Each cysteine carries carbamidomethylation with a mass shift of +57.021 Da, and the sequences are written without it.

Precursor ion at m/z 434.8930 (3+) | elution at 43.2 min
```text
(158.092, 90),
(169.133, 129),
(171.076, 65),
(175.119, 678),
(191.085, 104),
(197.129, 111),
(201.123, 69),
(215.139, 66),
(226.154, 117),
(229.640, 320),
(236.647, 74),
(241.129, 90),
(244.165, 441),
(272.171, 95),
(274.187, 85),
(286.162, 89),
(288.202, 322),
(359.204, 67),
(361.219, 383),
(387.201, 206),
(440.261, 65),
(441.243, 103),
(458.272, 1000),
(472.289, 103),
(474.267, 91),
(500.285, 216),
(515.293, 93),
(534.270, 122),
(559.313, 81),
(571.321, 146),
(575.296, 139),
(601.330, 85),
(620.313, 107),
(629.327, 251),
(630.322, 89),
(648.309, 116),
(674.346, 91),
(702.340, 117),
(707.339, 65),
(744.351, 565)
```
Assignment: TRELEDTPSVR (near certain)
PTMs: none
Molecular formula: C53H91N17O21
Monoisotopic mass: 1301.6575 Da
Precursor error: -0.3 ppm
Share of listed intensity explained: 61%
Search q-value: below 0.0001
Protein: Large ribosomal subunit protein uL30 (rpmD, Q5LW40)
Protein's organism: Ruegeria pomeroyi
Observed mass: 1301.657 Da
Residues whose order the peaks leave open: T1-E3
Interpreted peaks: y1 (175.119) | y2 (274.187) | y3 (361.219) | y4 (458.272) | y4^2 (229.640) | y6 (674.346) | b3 (387.201) | b4 (500.285) | b5 (629.327) | b6 (744.351) | y1-NH3 (158.092) | y4-H2O (440.261) | y4-NH3 (441.243) | b2-NH3 (241.129) | a3 (359.204) | a4 (472.289) | a5 (601.330)

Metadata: The study's record names Alteromonas macleodii and Ruegeria pomeroyi DSS-3. Two copiotrophic marine bacteria, Ruegeria pomeroyi DSS-3 and Alteromonas macleodii MIT1002, were grown in batch culture on glucose, acetate, or both at equal carbon equivalents. Growth, uptake, respiration and gene and protein expression were followed through the growth cycle to understand determinants of bacterial growth and carbon use efficiency. Proteomes of biological triplicates were measured by label-free LC-MS/MS. Experimental condition: strain: DSS-3; material: cells; medium: glucose + acetate. The digestion used trypsin. Data acquired on Orbitrap Fusion.